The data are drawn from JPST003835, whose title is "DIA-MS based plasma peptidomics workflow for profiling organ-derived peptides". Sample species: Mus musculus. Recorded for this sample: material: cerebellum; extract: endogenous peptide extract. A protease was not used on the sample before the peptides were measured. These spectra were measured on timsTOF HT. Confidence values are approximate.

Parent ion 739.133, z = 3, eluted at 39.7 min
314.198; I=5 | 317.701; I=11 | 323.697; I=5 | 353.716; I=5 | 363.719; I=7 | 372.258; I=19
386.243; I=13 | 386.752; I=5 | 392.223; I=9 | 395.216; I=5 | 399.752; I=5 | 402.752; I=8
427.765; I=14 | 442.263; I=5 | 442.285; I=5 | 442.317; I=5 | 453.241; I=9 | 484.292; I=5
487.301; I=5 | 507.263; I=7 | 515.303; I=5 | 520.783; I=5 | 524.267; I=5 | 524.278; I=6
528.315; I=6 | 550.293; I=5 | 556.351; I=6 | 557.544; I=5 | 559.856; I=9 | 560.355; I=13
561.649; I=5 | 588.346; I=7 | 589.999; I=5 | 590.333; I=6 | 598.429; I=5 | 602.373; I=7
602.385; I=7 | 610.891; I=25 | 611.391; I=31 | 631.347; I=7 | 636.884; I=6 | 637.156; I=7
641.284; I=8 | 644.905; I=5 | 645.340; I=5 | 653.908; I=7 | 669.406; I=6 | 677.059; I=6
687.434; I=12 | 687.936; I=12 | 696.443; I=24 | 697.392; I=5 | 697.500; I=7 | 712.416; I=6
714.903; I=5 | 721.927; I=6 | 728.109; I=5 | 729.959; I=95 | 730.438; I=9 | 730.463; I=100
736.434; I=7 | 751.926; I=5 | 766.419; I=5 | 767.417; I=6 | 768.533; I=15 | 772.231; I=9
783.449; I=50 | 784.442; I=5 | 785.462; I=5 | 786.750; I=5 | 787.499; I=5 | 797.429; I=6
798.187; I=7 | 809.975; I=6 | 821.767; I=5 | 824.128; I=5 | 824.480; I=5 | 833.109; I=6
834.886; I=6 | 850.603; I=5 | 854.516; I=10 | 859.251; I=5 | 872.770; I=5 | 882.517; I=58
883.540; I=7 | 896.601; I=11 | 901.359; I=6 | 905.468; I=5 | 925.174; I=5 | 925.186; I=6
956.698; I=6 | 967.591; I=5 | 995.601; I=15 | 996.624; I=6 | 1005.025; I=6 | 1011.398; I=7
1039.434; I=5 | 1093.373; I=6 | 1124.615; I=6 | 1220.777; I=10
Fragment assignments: 372.258 = y3; 598.429 = y5; 697.500 = y6; 768.533 = y7; 896.601 = y8; 1220.777 = y11; 610.891 = y11++; 669.406 = b6; 363.719 = b7++; 783.449 = b8; 392.223 = b8++; 882.517 = b9; 995.601 = b10; 602.373 = y11-NH3++; 766.419 = b8-NH3; 854.516 = a9; 611.391 = y11++ iso1
Best hit: RVTIAQGGVLPNIQAVLLPKK, 0.90
PTMs: none
Chemical formula: C101H179N29O26
Calculated monoisotopic mass: 2214.3576 Da
Share of listed intensity explained: 29%
Backbone bonds with an ion: 10 of 20
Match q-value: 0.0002
Measured neutral mass: 2214.377 Da